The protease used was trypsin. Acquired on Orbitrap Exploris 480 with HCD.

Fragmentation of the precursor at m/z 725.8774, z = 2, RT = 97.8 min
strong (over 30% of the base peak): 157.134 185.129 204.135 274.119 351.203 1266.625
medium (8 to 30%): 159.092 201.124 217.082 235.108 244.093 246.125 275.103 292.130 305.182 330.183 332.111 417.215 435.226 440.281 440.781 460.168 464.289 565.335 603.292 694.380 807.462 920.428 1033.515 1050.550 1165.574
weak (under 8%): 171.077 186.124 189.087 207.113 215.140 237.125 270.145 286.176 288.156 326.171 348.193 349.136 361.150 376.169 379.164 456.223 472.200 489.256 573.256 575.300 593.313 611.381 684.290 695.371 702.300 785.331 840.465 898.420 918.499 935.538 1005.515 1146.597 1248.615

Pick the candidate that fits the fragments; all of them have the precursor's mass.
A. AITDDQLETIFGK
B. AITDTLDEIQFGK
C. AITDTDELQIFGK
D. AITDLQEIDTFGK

Choose A, AITDDQLETIFGK. In terms of matched b and y ions, the counts are 11 for A, 7 for B, 8 for C and 7 for D.

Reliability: 0.99
Identified fragments:
157.134: a2
185.129: b2
186.124: y2-H2O
189.087: internal TD-CO
204.135: y2
215.140: internal IT
217.082: internal TD
244.093: internal DQ
286.176: b3
332.111: internal TDD
351.203: y3
460.168: internal TDDQ
464.289: y4
565.335: y5
694.380: y6
807.462: y7
918.499: y8-NH3
1033.515: y9-NH3
1050.550: y9
1165.574: y10
1248.615: y11-H2O
1266.625: y11